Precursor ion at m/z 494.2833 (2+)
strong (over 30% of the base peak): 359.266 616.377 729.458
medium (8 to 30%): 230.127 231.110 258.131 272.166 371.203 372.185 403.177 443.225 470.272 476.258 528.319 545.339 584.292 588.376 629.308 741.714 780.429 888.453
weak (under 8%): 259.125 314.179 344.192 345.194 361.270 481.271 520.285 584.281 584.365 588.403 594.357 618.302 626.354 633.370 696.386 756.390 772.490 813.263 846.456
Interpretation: (pyro)-EFIAWLVK, leaning
Precursor neutral mass: 986.552 Da
Fragment assignments:
y3	359.27
y4	545.34
y5	616.38
y6	729.46
b3	372.19
b4	443.23
b5	629.31
y4-NH3	528.32
a2	231.11
a3	344.19
IAW internal	371.20
AWLV internal	470.27

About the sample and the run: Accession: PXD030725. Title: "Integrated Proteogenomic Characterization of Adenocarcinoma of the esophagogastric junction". The sample originates from Homo sapiens. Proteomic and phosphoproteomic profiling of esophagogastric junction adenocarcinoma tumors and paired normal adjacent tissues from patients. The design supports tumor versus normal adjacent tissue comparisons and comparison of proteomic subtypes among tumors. Enzyme used for proteolysis: trypsin. Acquisition was done on autoflex.